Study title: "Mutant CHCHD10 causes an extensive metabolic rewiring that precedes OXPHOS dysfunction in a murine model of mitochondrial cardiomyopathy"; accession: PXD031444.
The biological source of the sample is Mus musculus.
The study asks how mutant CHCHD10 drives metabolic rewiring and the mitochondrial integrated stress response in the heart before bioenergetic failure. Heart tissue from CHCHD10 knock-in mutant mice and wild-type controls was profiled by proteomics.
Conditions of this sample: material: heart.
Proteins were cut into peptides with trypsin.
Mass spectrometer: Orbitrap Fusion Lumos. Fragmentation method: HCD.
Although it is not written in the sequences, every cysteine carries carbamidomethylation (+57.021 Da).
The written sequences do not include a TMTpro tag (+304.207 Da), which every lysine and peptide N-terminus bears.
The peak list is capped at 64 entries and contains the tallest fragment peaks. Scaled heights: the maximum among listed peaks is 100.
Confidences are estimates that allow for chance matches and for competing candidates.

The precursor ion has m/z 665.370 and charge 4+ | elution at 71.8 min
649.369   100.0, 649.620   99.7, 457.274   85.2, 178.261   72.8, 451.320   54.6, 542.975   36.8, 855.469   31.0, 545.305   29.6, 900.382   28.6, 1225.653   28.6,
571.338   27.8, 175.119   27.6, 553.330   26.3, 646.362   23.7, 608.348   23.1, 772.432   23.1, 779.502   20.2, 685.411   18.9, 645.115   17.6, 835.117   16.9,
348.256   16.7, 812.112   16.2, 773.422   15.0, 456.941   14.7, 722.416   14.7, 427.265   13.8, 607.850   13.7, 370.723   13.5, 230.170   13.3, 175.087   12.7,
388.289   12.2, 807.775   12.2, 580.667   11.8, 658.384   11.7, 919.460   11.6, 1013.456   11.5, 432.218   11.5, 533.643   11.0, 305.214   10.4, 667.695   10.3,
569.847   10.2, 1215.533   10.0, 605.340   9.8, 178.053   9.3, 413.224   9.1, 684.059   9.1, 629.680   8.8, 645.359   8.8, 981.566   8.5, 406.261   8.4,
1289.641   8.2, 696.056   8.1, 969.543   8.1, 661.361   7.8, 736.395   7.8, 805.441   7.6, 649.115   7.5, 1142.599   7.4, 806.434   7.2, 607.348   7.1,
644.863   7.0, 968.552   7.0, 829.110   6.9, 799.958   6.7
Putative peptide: RDFKVDQEIM(ox)NIIQER
Estimated confidence: 99%
Calculated mass: 2657.4456 Da
Share of listed intensity explained: 47%
Cleavages seen: 8 of 15
Protein match: NADH dehydrogenase [ubiquinone] 1 beta subcomplex subunit 10 (Ndufb10, Q9DCS9)
Residues: 94-109
Species: Mus musculus
Neutral mass: 2657.451 Da
Annotation: y1 at 175.119, y3 at 432.218, y4 at 545.305, y5 at 658.384, y6 at 772.432, y7 at 919.460, y10 at 1289.641, b6 2+ at 685.411, b6 3+ at 457.274, b8 3+ at 542.975, b9 3+ at 580.667, b10 3+ at 629.680, b11 3+ at 667.695, y7-CH4SO at 855.469, y8-CH4SO at 968.552, y10-CH4SO at 1225.653, b4-NH3 2+ at 569.847, b8-NH3 2+ at 805.441, p-CH4SO 4+ at 649.369, tag ion at 305.214, p-CH4SO 4+ 13C at 649.620